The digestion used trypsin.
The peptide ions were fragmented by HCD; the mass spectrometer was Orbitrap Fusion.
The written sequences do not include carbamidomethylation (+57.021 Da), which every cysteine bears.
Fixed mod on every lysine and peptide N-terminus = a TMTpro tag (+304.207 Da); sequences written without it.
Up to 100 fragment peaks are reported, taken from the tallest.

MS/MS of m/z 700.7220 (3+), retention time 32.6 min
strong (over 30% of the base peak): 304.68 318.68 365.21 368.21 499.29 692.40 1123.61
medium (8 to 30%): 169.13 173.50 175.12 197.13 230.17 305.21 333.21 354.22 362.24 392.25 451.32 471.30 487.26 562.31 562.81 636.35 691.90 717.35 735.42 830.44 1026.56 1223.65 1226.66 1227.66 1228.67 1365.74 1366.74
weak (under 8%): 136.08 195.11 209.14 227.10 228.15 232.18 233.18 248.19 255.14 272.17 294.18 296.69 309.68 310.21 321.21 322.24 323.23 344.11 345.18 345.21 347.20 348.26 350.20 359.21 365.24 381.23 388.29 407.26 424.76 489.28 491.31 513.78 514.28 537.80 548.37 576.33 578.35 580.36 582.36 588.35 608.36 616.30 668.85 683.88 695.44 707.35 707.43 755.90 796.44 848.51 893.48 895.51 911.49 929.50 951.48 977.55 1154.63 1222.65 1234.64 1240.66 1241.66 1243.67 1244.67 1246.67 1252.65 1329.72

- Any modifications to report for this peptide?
  None.

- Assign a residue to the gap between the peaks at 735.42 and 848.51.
  The difference is 113.09, which corresponds to leucine or isoleucine (L/I), residue mass 113.08.

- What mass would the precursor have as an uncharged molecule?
  Neutral mass = 3 × (m/z − 1.00728) = 2099.144 Da.

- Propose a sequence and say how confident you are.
  GHHVLEPPVITEQSPR, 99%

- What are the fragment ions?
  {"318.68": "b3^2+", "499.29": "b2", "368.21": "b4^2+", "1123.61": "y10", "1026.56": "y9", "636.35": "b3", "717.35": "y6", "562.81": "y10^2+ iso1", "305.21": "tag ion", "1366.74": "y12 iso1", "471.30": "a2", "562.31": "y10^2+", "175.12": "y1", "830.44": "y7", "362.24": "b1", "169.13": "internal PV-28", "487.26": "y4", "1365.74": "y12", "197.13": "internal PV", "735.42": "b4", "977.55": "b6", "294.18": "internal PPV", "489.28": "b6^2+", "424.76": "b5^2+", "272.17": "y2", "255.14": "y2-17", "929.50": "y8", "1252.65": "y11", "608.36": "a3", "848.51": "b5", "309.68": "b3-18^2+", "514.28": "y9^2+ iso1", "513.78": "y9^2+", "707.43": "a4", "407.26": "internal PPVI", "911.49": "y8-18", "537.80": "b7^2+", "227.10": "internal EP", "359.21": "y3", "1234.64": "y11-18", "195.11": "internal PP", "616.30": "y5", "310.21": "internal PVI"}